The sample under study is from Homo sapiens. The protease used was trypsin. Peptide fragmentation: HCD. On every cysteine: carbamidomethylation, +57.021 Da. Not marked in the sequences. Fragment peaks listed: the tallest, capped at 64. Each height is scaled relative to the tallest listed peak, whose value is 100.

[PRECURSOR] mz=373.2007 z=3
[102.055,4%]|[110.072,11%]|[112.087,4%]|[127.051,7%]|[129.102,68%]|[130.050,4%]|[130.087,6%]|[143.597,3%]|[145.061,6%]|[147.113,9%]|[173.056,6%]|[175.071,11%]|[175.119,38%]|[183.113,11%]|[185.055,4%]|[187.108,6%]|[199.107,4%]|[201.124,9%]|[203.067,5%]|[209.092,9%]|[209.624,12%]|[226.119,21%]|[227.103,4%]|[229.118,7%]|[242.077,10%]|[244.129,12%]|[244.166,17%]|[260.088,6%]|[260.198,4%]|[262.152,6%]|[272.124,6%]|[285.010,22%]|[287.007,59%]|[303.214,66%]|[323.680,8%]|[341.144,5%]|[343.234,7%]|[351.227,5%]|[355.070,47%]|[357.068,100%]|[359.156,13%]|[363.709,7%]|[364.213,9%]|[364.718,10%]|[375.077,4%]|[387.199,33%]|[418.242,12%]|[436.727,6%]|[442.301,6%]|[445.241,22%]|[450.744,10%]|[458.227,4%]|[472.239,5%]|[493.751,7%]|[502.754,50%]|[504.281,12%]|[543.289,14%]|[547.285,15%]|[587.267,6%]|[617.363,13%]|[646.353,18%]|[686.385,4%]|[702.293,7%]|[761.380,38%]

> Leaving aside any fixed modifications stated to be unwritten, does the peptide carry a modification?
No modification to report.

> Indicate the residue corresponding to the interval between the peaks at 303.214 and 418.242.
Taking the difference yields 115.028, in agreement with aspartate (D), residue mass 115.027.

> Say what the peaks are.
175.12 [y1], 303.21 [y2], 418.24 [y3], 209.62 [y3++], 547.29 [y4], 646.35 [y5], 323.68 [y5++], 761.38 [y6], 445.24 [y7++], 502.75 [y8++], 229.12 [b2], 472.24 [b4], 143.60 [y2-NH3++], 436.73 [y7-NH3++], 493.75 [y8-H2O++], 201.12 [a2], 359.16 [int DKD], 458.23 [int DKDV], 102.06 [immonium E], 112.09 [immonium R-NH3]

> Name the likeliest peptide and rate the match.
IDKDVEDKR, probability 0.99

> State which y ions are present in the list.
y1, y2, y3, y4, y5, y6, y7 and y8.

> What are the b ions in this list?
b2 and b4.

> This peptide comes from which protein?
Protein aurora borealis (BORA, Q6PGQ7), residues 88 to 96.

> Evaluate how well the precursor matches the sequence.
Error +2.5 ppm vs. calculated m/z 373.1998.